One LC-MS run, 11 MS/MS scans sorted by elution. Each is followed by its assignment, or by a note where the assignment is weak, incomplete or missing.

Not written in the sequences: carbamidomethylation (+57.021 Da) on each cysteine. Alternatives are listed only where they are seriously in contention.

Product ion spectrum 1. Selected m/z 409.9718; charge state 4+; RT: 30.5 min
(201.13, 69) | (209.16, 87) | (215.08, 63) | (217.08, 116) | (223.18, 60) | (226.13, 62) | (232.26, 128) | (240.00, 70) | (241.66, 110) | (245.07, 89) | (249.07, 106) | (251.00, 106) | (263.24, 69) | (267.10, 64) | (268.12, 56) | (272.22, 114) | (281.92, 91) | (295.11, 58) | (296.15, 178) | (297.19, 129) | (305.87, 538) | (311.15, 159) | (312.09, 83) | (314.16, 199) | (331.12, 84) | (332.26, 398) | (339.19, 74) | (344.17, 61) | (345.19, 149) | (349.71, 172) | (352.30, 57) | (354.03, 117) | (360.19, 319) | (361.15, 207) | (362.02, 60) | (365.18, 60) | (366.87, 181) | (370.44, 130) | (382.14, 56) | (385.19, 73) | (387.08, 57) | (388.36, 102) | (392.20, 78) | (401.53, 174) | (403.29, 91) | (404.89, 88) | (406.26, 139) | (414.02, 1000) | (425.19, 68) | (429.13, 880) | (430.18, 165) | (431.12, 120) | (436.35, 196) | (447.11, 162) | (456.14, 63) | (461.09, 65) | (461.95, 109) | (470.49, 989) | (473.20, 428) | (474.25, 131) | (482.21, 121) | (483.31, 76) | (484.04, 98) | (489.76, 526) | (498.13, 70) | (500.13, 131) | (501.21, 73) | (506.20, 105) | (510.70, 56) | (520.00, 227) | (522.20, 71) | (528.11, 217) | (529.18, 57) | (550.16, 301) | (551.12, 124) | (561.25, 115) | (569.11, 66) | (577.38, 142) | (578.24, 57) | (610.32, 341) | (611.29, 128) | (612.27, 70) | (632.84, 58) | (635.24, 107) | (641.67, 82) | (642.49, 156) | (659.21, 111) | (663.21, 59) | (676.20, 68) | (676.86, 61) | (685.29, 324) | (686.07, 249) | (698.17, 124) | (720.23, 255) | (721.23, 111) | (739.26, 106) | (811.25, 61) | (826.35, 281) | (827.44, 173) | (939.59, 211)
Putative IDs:
1. AVPSEDVLSEHLGRK (confidence 99%)
Modifications: none
Formula: C70H117N21O24
Residues whose order the peaks leave open: A1-V2, S4-E5, G13-K15
Peaks accounted for:
mz,ion
414.02,y7(2+)
470.49,y8(2+)
305.87,y5(2+)
489.76,y13(3+)
473.20,y4
610.32,y5
685.29,y12(2+)
360.19,y3
826.35,y7
520.00,y9(2+)
939.59,y8
827.44,y7 13C
349.71,b7(2+)
577.38,y10(2+)
406.26,b8(2+)
474.25,y4 13C
611.29,y5 13C
698.17,b7
739.26,y6
484.04,b5
811.25,b8

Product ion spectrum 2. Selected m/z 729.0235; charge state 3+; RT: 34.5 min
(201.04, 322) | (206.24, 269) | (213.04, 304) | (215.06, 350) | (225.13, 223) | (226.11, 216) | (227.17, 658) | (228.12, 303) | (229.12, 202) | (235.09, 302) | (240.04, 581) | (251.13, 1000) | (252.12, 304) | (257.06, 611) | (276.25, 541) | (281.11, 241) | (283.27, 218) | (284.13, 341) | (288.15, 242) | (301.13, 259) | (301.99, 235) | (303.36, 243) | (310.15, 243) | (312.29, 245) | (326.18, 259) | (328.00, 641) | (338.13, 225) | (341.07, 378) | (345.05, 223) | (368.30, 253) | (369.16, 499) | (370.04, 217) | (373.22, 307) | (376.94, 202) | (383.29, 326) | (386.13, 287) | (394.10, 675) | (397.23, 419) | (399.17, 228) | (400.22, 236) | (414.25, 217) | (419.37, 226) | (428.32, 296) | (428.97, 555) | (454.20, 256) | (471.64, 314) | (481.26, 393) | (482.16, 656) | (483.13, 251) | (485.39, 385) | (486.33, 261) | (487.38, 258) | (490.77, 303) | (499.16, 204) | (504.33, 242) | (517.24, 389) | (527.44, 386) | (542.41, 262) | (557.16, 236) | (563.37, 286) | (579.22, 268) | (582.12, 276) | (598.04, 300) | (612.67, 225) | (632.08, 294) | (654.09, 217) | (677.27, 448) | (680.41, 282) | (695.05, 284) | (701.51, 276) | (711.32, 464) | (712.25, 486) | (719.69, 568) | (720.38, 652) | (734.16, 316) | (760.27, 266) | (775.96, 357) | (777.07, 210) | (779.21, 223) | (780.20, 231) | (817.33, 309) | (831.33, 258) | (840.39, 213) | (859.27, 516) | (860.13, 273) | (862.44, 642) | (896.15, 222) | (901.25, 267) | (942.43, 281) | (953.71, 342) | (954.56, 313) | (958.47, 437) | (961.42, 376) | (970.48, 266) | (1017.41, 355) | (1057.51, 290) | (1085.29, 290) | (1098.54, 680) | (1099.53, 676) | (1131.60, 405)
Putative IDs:
1. MFDIEEAHNPAIYHVDRK (confidence 95%)
Modifications: none
Formula: C97H145N27O29S
Residues whose order the peaks leave open: M1-D3, I4-E6, A7-N9, P10-I12, Y13-H14, V15-D16, R17-K18
Peaks accounted for:
mz,ion
251.13,a2
1098.54,y9
394.10,b3
711.32,y12(2+)
517.24,y4
817.33,y6
303.36,y2

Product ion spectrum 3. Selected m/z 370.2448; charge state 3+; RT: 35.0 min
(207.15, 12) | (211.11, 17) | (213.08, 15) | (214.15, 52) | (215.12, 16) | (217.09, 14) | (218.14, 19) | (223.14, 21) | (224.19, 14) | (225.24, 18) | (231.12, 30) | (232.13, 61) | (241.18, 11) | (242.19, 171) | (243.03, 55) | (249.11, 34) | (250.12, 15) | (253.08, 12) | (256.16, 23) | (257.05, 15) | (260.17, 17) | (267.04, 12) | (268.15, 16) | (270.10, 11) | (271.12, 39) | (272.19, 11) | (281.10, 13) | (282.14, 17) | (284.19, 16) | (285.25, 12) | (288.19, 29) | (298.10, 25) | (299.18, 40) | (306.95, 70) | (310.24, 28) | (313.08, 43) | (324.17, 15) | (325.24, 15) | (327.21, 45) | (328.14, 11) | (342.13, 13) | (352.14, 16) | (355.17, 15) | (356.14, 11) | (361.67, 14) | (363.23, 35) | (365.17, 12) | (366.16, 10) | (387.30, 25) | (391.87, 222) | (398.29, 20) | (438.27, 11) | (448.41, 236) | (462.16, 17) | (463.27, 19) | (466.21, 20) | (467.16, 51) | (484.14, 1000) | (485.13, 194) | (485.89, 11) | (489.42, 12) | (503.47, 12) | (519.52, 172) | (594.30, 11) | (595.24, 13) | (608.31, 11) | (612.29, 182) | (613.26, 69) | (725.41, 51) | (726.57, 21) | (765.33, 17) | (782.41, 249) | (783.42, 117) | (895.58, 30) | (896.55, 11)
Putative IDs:
1. AAALGLKPVLR (confidence 99%)
Modifications: none
Formula: C51H93N15O12
Residues whose order the peaks leave open: L10-R11
Peaks accounted for:
mz,ion
484.14,y4 or y9(2+)
782.41,y7
448.41,y8(2+)
391.87,y7(2+)
612.29,y5
519.52,y10(2+)
783.42,y7 13C
306.95,y5(2+)
613.26,y5 13C
214.15,b3
725.41,y6
327.21,b4
313.08,b7(2+)
271.12,y2-17
363.23,y6(2+)
249.11,b6(2+)
895.58,y8
288.19,y2
387.30,y3
726.57,y6 13C
466.21,y4-18
896.55,y8 13C

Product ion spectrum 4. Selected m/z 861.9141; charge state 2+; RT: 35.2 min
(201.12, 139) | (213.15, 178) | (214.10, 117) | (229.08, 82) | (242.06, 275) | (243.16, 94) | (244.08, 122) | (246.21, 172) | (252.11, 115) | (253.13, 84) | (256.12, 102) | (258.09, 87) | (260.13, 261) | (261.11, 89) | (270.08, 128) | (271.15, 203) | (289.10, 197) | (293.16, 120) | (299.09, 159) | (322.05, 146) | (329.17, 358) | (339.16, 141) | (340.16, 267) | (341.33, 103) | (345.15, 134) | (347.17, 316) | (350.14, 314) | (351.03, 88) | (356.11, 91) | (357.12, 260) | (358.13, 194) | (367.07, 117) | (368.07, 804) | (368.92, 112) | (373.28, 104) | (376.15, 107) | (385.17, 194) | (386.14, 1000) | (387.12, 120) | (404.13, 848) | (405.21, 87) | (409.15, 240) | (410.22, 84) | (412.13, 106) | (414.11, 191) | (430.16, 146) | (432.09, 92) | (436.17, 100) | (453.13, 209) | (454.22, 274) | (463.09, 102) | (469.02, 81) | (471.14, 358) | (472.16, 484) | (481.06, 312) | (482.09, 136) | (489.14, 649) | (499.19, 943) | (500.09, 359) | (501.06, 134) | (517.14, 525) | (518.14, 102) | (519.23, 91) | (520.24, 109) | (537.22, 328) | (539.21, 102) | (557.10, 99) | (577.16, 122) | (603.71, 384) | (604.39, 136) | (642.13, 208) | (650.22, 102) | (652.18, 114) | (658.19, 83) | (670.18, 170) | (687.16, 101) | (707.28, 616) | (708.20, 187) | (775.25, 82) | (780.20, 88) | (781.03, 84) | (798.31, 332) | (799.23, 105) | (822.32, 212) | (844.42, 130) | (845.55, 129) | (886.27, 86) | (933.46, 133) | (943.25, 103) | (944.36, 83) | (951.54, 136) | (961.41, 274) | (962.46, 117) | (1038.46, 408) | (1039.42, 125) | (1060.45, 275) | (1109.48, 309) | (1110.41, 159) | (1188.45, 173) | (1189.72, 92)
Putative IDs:
1. GSGSDIPASEDGLQYVK (confidence 99%)
Modifications: none
Formula: C73H115N19O29
Residues whose order the peaks leave open: G1-S4, V16-K17
Peaks accounted for:
mz,ion
386.14,b5-18
499.19,b6-18
404.13,b5
489.14,a6
707.28,y6
517.14,b6
1038.46,y9
603.71,y11(2+)
500.09,b6-18 13C
537.22,y4
1109.48,y10
409.15,y3
822.32,y7
289.10,b4
708.20,y6 13C
246.21,y2
1110.41,y10 13C
951.54,y8
1039.42,y9 13C
387.12,b5-18 13C
520.24,y4-17 or y9(2+)
650.22,y5
518.14,b6 13C
405.21,b5 13C
410.22,y3 13C
229.08,y2-17

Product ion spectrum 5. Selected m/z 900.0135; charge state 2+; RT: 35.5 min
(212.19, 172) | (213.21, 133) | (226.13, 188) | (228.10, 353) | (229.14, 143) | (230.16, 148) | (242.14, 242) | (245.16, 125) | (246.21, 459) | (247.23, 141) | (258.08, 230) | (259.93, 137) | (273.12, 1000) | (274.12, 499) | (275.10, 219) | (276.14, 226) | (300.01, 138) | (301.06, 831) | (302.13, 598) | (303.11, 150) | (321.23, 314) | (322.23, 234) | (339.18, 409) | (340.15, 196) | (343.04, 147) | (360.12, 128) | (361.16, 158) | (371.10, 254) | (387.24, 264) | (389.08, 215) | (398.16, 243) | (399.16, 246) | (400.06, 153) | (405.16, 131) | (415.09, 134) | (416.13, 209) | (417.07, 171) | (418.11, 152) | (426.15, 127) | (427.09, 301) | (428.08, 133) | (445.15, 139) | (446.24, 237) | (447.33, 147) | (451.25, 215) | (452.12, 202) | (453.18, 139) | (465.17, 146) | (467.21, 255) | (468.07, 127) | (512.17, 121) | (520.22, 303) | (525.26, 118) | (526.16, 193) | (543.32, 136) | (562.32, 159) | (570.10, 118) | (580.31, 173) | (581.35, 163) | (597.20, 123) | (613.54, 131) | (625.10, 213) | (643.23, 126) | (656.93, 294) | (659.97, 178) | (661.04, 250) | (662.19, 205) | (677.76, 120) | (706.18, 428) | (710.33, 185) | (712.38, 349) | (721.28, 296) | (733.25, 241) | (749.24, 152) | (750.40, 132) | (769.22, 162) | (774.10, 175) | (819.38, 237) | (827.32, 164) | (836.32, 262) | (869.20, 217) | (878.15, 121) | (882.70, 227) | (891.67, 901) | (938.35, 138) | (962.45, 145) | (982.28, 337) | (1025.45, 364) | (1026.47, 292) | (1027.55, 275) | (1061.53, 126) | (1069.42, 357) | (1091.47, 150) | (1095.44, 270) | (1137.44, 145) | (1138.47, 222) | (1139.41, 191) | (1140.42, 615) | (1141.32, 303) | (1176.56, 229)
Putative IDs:
1. KPLKLEEVESAESIVK (confidence 98%)
Modifications: none
Formula: C80H139N19O27
Residues whose order the peaks leave open: K1-P2, E6-E9, S10-E12, S13-I14, V15-K16
Peaks accounted for:
mz,ion
246.21,y2
339.18,b3
228.10,y2-18
321.23,b3-18
467.21,b4
733.25,y7
446.24,y4
226.13,b2
580.31,b5
562.32,b5-18

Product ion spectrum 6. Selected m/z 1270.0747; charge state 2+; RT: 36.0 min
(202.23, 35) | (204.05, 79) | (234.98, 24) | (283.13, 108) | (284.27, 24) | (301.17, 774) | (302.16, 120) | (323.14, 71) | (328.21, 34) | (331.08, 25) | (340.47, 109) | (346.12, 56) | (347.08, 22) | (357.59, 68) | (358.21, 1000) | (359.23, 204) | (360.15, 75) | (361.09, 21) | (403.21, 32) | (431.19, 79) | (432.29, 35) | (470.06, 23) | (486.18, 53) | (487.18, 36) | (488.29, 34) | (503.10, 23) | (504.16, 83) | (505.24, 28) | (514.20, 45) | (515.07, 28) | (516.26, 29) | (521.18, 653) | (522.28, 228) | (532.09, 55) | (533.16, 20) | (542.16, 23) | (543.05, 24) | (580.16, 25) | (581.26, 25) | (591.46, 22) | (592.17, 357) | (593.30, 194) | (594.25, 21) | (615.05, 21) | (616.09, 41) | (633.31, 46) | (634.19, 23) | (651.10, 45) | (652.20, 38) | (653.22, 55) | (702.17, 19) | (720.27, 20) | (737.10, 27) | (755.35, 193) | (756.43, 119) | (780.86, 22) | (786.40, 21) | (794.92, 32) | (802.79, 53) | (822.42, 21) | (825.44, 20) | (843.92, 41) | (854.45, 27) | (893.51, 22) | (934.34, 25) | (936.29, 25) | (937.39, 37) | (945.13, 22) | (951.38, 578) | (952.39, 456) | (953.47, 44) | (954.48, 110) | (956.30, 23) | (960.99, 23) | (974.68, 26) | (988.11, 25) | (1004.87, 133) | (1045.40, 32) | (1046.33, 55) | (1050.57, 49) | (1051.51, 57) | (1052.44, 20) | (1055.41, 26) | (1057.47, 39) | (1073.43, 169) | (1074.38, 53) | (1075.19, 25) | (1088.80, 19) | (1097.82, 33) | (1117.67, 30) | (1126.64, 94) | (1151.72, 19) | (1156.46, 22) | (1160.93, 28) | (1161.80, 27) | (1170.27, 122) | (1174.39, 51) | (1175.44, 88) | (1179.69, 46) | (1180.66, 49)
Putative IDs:
1. SNSGWTSTDHTGEEVPVYAYGPGK (confidence 99%)
Modifications: none
Formula: C111H159N29O40
Residues whose order the peaks leave open: S1-G4, T8-D9, G12-E13, G23-K24
Peaks accounted for:
mz,ion
358.21,y4
301.17,y3
521.18,y5
951.38,y9
592.17,y6
522.28,y5 13C
359.23,y4 13C
755.35,y7
1073.43,b10
1004.87,y19(2+)
756.43,y7 13C
283.13,y3-18
504.16,a5 or y5-17
204.05,y2
346.12,b4
532.09,b5
1074.38,b10 13C
1174.39,b11
1050.57,y10
633.31,b6
1179.69,y11
514.20,b5-18
1045.40,a10
854.45,y8
1055.41,b10-18
936.29,b9
634.19,b6 13C
1156.46,b11-18
533.16,b5 13C
720.27,b7
702.17,b7-18

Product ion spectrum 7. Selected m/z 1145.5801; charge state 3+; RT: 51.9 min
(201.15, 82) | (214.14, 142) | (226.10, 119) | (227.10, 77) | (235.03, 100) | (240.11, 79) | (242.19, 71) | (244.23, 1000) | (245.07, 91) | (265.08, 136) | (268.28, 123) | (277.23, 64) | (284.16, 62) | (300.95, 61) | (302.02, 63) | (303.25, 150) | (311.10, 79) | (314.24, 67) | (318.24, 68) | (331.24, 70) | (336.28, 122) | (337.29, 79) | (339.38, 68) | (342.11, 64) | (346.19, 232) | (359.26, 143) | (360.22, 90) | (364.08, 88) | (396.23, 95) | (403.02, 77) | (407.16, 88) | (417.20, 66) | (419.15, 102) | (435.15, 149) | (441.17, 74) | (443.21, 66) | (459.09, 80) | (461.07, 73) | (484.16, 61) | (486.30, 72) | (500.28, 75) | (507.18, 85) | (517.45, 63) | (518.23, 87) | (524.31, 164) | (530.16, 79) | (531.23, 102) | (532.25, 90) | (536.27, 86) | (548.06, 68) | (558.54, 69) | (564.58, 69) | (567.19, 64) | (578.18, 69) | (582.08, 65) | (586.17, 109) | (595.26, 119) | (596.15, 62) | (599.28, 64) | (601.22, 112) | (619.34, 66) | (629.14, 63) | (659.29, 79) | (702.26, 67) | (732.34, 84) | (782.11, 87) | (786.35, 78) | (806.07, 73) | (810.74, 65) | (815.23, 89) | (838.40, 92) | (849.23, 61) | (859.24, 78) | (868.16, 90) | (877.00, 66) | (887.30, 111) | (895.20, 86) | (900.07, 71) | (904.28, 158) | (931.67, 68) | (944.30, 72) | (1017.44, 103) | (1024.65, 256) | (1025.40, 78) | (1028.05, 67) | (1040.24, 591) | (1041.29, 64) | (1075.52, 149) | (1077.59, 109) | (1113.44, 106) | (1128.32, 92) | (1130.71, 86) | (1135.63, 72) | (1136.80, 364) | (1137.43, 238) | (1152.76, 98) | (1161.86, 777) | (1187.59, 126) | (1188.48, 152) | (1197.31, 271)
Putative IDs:
1. VTYATTEEFAPAVQQAGGEALIYHTSLNIDPK (confidence 50%)
2. VTYATTEEFAPAVQQAGGEALLYHTSLNIDPK (confidence 50%)
Mass alone cannot separate the I and L versions.
Peaks accounted for (first sequence):
mz,ion
244.23,y2
1161.86,y22(2+)
1197.31,y23(2+) or b23-18(2+)
1024.65,y9
346.19,b3-18
435.15,b4
359.26,y3
1187.59,y10
336.28,a3
226.10,y2-18
1077.59,y20(2+)
586.17,y5
1113.44,b10 or y21(2+)
364.08,b3
518.23,b5-18
536.27,b5
201.15,b2
786.35,y7
900.07,y17(2+)
1028.05,y19(2+)
619.34,b6-18
417.20,b4-18

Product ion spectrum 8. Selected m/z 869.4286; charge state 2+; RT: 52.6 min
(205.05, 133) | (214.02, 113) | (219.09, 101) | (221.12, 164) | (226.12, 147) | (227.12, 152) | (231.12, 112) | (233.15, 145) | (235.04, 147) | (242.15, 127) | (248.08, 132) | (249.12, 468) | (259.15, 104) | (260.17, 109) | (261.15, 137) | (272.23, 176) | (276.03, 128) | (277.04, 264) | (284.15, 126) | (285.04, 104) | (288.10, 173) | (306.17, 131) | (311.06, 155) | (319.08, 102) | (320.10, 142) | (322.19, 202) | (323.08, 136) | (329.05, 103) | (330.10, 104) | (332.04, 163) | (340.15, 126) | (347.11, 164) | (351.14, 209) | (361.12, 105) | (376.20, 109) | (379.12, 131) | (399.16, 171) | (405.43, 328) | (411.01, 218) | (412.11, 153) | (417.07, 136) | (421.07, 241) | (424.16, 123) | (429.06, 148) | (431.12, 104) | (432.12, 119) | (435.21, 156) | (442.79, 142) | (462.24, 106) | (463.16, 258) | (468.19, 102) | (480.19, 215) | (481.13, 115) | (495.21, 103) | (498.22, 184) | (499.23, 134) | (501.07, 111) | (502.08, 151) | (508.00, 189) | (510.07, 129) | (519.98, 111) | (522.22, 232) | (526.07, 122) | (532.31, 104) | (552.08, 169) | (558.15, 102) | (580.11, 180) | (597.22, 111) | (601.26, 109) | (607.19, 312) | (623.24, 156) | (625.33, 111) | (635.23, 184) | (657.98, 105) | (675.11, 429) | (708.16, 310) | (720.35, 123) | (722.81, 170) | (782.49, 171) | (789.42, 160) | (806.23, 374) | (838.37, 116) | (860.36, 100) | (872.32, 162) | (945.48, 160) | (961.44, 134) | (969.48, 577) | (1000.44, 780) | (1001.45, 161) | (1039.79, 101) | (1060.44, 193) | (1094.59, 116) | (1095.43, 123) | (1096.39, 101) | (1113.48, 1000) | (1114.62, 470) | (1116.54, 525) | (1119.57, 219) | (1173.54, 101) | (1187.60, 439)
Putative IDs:
1. FGTGYVIEYTGEVFR (confidence 99%)
Modifications: none
Formula: C82H116N18O24
Residues whose order the peaks leave open: F1-G2, G4-Y5, E8-Y9, G11-E12, F14-R15
Peaks accounted for:
mz,ion
1113.48,y9
1000.44,y8
1114.62,y9 13C
607.19,y5
708.16,y6
421.07,y3
322.19,y2
498.22,a5
288.10,b3-18
1001.45,y8 13C
205.05,b2
306.17,b3
720.35,b7-18
526.07,b5
625.33,b6
597.22,a6
860.36,parent-18(2+)

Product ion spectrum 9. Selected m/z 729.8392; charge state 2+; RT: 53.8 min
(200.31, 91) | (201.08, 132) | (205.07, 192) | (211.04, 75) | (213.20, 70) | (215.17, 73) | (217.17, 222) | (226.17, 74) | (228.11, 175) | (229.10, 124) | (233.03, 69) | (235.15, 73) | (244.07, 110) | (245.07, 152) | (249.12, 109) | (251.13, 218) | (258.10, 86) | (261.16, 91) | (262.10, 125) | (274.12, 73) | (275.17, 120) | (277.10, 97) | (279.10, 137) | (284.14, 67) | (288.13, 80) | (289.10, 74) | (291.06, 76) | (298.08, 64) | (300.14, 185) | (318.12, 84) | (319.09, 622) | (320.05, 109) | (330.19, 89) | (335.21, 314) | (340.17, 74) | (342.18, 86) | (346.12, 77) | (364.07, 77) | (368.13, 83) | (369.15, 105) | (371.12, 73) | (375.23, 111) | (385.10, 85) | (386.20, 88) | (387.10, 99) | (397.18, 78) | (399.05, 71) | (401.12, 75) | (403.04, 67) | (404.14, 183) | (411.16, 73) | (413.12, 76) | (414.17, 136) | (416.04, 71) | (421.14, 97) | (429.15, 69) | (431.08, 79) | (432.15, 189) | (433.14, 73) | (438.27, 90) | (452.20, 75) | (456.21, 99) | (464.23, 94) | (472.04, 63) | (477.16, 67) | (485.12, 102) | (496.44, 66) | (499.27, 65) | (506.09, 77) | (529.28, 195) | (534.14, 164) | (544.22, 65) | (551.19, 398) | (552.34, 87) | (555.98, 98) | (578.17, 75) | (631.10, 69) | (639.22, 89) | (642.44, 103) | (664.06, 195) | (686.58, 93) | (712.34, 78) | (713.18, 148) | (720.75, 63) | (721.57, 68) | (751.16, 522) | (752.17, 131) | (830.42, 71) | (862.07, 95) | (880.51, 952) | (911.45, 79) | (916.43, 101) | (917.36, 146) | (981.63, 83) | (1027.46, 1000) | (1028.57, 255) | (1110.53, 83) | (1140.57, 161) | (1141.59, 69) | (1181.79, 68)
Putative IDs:
1. GFNLFESLSECR (confidence 99%)
Modifications: only the fixed ones
Formula: C63H95N17O21S
Residues whose order the peaks leave open: G1-F2, C11-R12
Peaks accounted for:
mz,ion
1027.46,y8
880.51,y7
319.09,b3
751.16,y6
551.19,y4
335.21,y2
1028.57,y8 13C
664.06,y5
205.07,b2
432.15,b4
404.14,a4
534.14,y4-17
1140.57,y9
414.17,b4-18
752.17,y6 13C
464.23,y3
552.34,y4 13C
318.12,y2-17
291.06,a3
433.14,b4 13C
1141.59,y9 13C

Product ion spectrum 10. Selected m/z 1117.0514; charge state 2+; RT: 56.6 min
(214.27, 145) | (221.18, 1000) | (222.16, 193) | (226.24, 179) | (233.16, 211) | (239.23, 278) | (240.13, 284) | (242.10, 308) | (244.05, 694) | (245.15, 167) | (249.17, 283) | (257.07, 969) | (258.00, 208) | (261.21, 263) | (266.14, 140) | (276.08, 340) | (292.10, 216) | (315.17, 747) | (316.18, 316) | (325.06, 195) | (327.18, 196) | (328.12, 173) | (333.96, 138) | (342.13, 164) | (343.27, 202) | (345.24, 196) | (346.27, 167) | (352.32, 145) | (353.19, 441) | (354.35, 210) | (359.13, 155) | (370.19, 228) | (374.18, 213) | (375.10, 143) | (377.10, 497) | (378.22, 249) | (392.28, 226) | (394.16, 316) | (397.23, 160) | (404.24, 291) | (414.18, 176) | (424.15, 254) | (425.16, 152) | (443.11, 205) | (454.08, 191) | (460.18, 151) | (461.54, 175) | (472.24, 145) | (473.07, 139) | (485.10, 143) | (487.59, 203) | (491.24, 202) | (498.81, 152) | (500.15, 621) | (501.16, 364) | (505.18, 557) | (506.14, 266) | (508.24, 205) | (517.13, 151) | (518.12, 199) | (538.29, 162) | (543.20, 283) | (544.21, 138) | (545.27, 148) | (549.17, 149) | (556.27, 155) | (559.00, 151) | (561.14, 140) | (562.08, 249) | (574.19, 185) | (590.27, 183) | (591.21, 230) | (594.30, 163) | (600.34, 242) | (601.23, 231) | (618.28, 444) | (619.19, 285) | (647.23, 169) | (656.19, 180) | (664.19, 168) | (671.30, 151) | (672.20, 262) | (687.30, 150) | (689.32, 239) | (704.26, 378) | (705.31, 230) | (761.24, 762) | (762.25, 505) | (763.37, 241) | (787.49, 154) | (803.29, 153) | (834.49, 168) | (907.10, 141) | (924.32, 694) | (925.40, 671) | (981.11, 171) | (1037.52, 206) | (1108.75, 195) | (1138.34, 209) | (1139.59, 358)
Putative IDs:
1. TFQQLASGFDTIYGGFGQAPK (confidence 99%)
Modifications: none
Formula: C103H149N25O31
Residues whose order the peaks leave open: T1-F2, S7-T11, P20-K21
Peaks accounted for:
mz,ion
221.18,a2
761.24,y8
315.17,y3
924.32,y9
244.05,y2
500.15,y5
505.18,b4
377.10,b3
618.28,b5
704.26,y7
249.17,b2
672.20,b6-17
689.32,b6
1037.52,y10
443.11,y4
590.27,a5
647.23,y6
359.13,b3-18
671.30,b6-18
687.30,y7-17

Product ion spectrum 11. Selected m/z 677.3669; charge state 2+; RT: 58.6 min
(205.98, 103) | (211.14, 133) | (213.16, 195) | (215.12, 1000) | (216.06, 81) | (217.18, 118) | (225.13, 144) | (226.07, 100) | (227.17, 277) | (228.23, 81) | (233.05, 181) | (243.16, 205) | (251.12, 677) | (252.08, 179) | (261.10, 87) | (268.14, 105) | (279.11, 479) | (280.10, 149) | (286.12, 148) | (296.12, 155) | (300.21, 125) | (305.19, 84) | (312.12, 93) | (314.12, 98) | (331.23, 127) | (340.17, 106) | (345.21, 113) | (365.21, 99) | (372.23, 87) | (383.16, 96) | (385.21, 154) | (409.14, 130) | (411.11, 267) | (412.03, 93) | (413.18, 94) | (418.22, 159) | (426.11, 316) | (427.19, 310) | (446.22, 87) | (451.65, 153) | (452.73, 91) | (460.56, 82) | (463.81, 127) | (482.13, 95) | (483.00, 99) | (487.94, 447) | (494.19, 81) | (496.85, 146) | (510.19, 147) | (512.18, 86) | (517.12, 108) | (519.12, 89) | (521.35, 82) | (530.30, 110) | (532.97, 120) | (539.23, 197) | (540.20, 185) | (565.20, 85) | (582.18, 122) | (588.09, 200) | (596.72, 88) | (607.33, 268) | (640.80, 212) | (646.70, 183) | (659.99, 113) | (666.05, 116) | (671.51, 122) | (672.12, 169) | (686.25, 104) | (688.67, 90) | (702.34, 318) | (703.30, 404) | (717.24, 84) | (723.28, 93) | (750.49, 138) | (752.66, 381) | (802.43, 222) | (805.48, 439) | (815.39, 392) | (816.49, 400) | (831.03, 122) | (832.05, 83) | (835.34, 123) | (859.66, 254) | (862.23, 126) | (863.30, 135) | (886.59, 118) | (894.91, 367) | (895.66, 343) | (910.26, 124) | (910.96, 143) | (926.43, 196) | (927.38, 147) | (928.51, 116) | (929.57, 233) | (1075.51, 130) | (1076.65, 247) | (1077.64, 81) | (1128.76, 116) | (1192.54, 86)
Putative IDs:
1. MFFIINAADLAK (confidence 99%)
Modifications: none
Formula: C64H100N14O16S
Residues whose order the peaks leave open: M1-F2, N6-A7, L10-K12
Peaks accounted for:
mz,ion
251.12,a2
279.11,b2
815.39,y8
702.34,y7
426.11,b3
539.23,b4
1075.51,y10
331.23,y3
928.51,y9
517.12,y5
314.12,y3-17
261.10,b2-18
446.22,y4

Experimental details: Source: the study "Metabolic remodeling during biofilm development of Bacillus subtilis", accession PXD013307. Organism: Bacillus subtilis subsp. subtilis NCIB 3610 = ATCC 6051 = DSM 10. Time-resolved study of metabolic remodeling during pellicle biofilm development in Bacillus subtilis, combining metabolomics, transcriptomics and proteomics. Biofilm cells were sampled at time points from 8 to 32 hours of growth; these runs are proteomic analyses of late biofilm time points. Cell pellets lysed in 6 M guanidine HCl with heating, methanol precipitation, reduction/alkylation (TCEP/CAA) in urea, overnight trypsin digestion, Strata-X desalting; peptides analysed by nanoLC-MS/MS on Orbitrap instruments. The sample: strain: NCIB 3610; material: pellicle biofilm cells; time: 32 h. Cleavage enzyme: trypsin. The experiment used HCD for fragmentation. Fragment tolerance: 0.5 m/z.